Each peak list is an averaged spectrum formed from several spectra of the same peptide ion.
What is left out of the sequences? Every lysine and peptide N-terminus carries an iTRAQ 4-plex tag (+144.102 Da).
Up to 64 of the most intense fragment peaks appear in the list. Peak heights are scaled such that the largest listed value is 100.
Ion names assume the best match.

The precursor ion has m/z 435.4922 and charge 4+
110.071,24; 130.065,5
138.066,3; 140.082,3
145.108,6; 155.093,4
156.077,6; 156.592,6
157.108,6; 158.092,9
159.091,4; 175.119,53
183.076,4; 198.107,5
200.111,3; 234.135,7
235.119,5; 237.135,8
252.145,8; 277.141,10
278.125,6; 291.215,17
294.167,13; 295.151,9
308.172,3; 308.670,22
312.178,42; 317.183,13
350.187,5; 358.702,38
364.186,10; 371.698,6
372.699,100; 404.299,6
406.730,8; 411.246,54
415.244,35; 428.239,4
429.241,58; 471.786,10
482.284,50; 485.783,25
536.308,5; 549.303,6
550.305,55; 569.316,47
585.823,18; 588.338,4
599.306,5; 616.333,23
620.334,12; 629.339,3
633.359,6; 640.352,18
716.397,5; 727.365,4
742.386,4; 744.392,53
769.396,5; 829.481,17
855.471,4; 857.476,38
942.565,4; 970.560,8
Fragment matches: 175.119 y1; 312.178 y2; 156.592 y2 2+; 411.246 y3; 482.284 y4; 569.316 y5; 640.352 y6; 769.396 y7; 616.333 b3; 308.670 b3 2+; 744.392 b4; 372.699 b4 2+; 857.476 b5; 429.241 b5 2+; 970.560 b6; 485.783 b6 2+; 550.305 b7 2+; 585.823 b8 2+; 629.339 b9 2+; 157.108 y1-H2O; 158.092 y1-NH3; 294.167 y2-H2O; 295.151 y2-NH3; 599.306 b3-NH3; 727.365 b4-NH3; 364.186 b4-NH3 2+; 620.334 b9-H2O 2+; 588.338 a3; 716.397 a4; 829.481 a5; 942.565 a6; 237.135 VH internal; 308.172 AVH internal; 110.071 immonium H; 159.091 immonium W; 145.108 intact tag
Call: RWEQLLEASAVHR
Est. probability: 99%
Chemical formula: C74[13C]3H123N24[15N]O21
Intensity explained: 78%
Order not fixed by the main ion series: R1-E3

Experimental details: Organism of origin: Plasmodium falciparum. The technique used to fragment the peptides was HCD.